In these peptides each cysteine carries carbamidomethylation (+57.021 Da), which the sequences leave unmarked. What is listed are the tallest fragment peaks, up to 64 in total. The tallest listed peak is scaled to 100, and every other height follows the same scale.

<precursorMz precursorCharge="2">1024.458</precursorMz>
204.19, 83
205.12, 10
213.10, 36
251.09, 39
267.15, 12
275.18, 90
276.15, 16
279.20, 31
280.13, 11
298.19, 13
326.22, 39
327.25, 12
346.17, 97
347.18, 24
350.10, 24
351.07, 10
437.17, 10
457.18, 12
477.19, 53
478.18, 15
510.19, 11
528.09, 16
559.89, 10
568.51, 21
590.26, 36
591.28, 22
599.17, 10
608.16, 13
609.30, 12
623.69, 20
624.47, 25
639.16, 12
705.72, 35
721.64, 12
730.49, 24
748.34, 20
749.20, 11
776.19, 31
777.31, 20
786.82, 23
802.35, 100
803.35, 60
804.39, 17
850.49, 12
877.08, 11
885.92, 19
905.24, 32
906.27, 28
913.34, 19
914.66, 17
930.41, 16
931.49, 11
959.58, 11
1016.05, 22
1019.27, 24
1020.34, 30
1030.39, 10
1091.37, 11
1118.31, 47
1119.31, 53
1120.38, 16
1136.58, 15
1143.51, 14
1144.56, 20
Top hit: MFACEHENVQPDLMAAGK
ID confidence: very strong, 99%
Alternatives: nothing close
Formula: C86H134N24O28S3; Matched intensity: 54%; Source protein: L-Lysine--8-amino-7-oxononanoate transaminase (bioK, P53555); Stretches of unproven order: M1-F2, P11-D12, G17-K18
Interpreted peaks: 204.19 = y2 | 275.18 = y3 | 346.17 = y4 | 477.19 = y5 | 590.26 = y6 | 802.35 = y8 | 930.41 = y9 | 1143.51 = y11 | 705.72 = y13++ | 279.20 = b2 | 350.10 = b3 | 510.19 = b4 | 639.16 = b5 | 776.19 = b6 | 905.24 = b7 | 1019.27 = b8 | 1118.31 = b9 | 251.09 = a2 | 478.18 = y5 M+1 | 777.31 = b6 M+1 | 803.35 = y8 M+1 | 931.49 = y9 M+1

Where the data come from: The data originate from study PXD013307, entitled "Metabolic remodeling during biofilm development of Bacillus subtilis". In terms of species, the sample is from Bacillus subtilis subsp. subtilis NCIB 3610 = ATCC 6051 = DSM 10. Conditions of this sample: strain: NCIB 3610; material: pellicle biofilm cells; time: 28 h. The digesting enzyme was trypsin. Fragmentation technique: HCD. Fragment tolerance: 0.5 m/z.